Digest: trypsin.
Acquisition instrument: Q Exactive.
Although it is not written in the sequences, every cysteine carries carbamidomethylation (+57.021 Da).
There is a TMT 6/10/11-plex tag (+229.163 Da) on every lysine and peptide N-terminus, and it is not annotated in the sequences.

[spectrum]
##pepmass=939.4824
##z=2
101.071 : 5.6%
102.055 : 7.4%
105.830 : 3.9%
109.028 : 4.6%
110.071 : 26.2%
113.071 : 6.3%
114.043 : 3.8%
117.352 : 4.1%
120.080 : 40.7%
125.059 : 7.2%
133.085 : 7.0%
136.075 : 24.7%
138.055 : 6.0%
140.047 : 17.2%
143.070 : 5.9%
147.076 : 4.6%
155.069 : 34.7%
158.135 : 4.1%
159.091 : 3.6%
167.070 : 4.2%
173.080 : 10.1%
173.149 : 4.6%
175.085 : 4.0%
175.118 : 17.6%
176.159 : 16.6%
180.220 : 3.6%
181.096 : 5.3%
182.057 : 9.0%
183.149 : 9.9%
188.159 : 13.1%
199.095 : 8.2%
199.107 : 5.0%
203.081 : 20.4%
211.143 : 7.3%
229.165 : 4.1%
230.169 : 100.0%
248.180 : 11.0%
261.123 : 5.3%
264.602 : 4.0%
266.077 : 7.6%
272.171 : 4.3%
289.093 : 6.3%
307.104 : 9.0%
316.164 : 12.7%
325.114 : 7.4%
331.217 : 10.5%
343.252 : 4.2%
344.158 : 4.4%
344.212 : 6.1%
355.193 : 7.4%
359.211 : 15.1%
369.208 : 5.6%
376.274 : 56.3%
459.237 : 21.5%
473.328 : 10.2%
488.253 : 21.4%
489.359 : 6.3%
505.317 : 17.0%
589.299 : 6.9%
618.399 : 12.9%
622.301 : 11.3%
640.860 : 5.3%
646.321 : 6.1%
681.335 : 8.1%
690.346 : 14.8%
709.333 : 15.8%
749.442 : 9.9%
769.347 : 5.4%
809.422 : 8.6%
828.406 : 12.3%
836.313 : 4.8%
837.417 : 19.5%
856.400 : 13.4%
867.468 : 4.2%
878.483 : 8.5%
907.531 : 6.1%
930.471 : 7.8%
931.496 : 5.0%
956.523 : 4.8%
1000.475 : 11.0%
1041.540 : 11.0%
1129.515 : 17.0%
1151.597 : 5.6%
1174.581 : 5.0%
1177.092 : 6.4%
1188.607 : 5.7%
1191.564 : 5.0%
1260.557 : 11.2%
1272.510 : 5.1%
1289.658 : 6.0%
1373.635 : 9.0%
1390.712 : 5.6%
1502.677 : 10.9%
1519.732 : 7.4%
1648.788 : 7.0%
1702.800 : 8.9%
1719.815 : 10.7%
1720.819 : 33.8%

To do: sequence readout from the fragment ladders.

The precursor has m/z 939.4824 and charge 2+, which gives a neutral mass of 1876.950 Da.

y series, read from the C-terminus, beginning at water plus a proton (19.018):
y1 376.274: +357.256 = K(+229.16)
y2 505.317: +129.043 = E
y3 618.399: +113.082 = L/I
y4 749.442: +131.043 = M
y5 878.483: +129.041 = E
y6 1041.540: +163.057 = Y
y7 1188.607: +147.067 = F
y8 1289.658: +101.051 = T
y9 1390.712: +101.054 = T
From the end of the y ladder to the whole peptide (MH+): 487.25 = a mass that would fit E + E, after taking off the terminal +229.16

b series, reading in from the N-terminus, initial value a proton (1.007):
b1 359.211: +358.204 = E with the terminal +229.16
b2 488.253: +129.042 = E
b3 589.299: +101.046 = T
b4 690.346: +101.047 = T
b5 837.417: +147.071 = F
b6 1000.475: +163.058 = Y
b7 1129.515: +129.040 = E
b8 1260.557: +131.042 = M
b9 1373.635: +113.078 = L/I
b10 1502.677: +129.042 = E
Last b ion to whole peptide (MH+, less water): 357.27 = K(+229.16)

The matching sequence is EETTFYEMLEK, which has a calculated mass of 1876.953 Da. These steps cannot tell L from I.

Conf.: 0.99
Peaks accounted for: imm E = 102.055, imm F = 120.080, imm Y = 136.075, cleaved tag = 230.169, a1 = 331.217, b1 = 359.211, y1 = 376.274, b2 = 488.253, y2 = 505.317, b3 = 589.299, y3 = 618.399, b4 = 690.346, y4 = 749.442, a5 = 809.422, b5 = 837.417, y5 = 878.483, prec-H2O^2 = 930.471, b6 = 1000.475, y6 = 1041.540, b7 = 1129.515, y7 = 1188.607, b8 = 1260.557, y8 = 1289.658, b9 = 1373.635, y9 = 1390.712, b10 = 1502.677, y10 = 1519.732